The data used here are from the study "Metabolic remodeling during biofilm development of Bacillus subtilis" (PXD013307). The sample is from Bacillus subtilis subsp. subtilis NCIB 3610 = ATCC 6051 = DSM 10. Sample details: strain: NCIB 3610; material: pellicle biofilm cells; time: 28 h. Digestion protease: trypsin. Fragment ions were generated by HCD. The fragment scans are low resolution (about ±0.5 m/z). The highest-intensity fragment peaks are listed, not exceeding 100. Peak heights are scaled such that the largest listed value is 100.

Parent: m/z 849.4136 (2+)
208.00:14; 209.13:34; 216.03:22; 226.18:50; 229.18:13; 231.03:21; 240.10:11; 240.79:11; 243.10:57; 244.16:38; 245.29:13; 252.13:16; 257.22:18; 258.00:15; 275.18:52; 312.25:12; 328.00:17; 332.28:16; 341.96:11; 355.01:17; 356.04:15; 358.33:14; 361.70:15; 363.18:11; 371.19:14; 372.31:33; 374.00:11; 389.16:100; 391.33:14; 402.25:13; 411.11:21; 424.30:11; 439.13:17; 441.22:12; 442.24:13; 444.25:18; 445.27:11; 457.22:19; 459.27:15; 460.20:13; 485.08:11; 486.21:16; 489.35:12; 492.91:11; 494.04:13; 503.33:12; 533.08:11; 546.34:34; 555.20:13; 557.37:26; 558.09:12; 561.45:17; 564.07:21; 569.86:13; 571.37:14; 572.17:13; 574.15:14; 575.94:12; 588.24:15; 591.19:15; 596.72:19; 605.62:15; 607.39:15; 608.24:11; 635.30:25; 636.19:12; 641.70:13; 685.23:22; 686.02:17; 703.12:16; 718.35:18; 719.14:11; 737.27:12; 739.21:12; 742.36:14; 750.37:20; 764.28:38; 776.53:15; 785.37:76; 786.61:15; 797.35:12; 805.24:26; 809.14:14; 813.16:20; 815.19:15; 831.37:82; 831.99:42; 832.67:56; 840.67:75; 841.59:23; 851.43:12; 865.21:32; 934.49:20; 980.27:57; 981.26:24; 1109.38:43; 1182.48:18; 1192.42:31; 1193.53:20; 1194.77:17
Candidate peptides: {"REMFAETDETVNKK": "99%"}
Mods: none | Formula: C71H116N20O26S | Theoretical neutral mass: 1696.8090 Da | Precursor mass error: +2.1 ppm | Share of listed intensity explained: 27% | Bonds covered: 7 of 13 | Protein's organism: Bacillus subtilis
Ion assignments: 275.18 y2 | 371.19 y3-H2O | 389.16 y3 or a3 | 564.07 b4 | 635.30 b5 | 636.19 b5 13C | 718.35 y6 | 764.28 b6 | 840.67 prec-H2O²⁺ | 865.21 b7 | 934.49 y8 | 980.27 b8 | 981.26 b8 13C | 1109.38 b9 | 1192.42 b10-H2O | 1193.53 b10-H2O 13C